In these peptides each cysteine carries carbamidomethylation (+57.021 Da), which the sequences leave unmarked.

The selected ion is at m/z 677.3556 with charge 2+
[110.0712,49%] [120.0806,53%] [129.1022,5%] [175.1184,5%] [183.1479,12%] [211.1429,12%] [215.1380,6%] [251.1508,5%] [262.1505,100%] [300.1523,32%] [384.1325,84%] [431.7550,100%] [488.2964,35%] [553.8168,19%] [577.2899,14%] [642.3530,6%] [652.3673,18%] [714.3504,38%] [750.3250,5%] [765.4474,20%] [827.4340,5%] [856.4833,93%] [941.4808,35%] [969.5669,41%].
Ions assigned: 175.12 y1 +R; 262.15 y2 +S; 577.29 y5 +SLD; 714.35 y6 +H; 827.43 y7 +L; 941.48 y8 +N; 300.15 b3 +ADI; 110.07 imm H
First choice: ADILNLHSLDSR (confidence 0.90)
Modifications: none
Molecular formula: C57H96N18O20
Error: -6.0 ppm
Intensity explained: 35%
Bond coverage: 7 of 11
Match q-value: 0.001
Observed mass: 1352.697 Da

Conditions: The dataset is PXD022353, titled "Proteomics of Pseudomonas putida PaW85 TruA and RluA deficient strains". Sample from Pseudomonas putida KT2440. Recorded for this sample: strain: PaW85 (KT2440 isogenic); material: whole cells; genotype: wild type; medium: M9 glucose + casamino acids; time: mid-log phase. Protease for the digest: trypsin. Data were collected on LTQ Orbitrap XL.